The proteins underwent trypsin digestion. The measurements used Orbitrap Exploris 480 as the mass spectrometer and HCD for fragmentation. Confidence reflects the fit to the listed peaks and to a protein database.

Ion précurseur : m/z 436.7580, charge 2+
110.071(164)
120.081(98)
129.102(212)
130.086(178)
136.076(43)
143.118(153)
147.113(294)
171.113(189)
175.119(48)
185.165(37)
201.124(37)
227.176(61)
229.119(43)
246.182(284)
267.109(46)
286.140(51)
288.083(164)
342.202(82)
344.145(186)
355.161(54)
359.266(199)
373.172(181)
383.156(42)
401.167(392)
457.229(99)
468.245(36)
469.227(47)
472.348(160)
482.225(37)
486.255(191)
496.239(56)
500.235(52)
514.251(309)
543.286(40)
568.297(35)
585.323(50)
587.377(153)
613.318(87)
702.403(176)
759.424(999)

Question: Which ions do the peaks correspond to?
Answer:
y1 147.113
y2 246.182
y3 359.266
y4 472.348
y5 587.377
y6 702.403
y7 759.424
b2 171.113
b3 286.140
b4 401.167
b5 514.251
y1-H2O 129.102
y1-NH3 130.086
b4-H2O 383.156
b5-H2O 496.239
a2 143.118
a4 373.172
a5 486.255
internal DI-CO 201.124
internal IL 227.176
internal DI 229.119
internal GDD 288.083
internal DIL 342.202
internal DDI 344.145
internal DDIL 457.229

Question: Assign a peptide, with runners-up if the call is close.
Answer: LGDDILVK 99%